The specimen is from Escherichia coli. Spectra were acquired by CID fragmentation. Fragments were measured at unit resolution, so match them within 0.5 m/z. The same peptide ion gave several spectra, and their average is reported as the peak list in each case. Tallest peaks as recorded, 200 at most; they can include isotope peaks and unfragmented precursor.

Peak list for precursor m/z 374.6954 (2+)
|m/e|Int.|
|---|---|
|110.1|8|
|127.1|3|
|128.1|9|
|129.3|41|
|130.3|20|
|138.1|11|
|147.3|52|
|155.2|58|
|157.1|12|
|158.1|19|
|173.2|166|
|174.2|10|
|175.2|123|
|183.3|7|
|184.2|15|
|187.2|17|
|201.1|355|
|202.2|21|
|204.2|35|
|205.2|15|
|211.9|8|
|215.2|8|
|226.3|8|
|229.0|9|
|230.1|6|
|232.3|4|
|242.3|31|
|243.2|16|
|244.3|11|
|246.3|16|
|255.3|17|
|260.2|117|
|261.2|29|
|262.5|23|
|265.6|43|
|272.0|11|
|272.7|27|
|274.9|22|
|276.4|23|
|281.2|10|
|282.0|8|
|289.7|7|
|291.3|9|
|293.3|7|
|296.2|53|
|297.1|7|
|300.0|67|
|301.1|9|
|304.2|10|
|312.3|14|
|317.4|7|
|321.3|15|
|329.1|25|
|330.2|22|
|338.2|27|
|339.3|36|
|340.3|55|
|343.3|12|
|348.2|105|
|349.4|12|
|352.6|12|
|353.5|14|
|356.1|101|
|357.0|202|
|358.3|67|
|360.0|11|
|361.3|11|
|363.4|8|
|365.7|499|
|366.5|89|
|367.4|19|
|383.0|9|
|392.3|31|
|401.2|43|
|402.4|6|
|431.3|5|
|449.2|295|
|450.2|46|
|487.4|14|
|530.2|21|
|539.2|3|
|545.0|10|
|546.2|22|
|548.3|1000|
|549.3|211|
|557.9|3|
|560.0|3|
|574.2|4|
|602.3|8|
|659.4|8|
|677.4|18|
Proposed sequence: AEVTGSGK
Est. probability: 99%
Mods: none; Intensity explained: 59%; Bonds covered: 5 of 7; From protein: Large ribosomal subunit protein uL4 (rplD, P60723); Position in protein: 50-57; Order taken from the database: G5-S6, G7-K8
Peak annotations:
204.2 → y2
348.2 → y4
449.2 → y5
548.3 → y6
339.3 → y7++
201.1 → b2
401.2 → b4
530.2 → y6-H2O
173.2 → a2
365.7 → prec-H2O++
402.4 → b4 isotope
450.2 → y5 isotope
549.3 → y6 isotope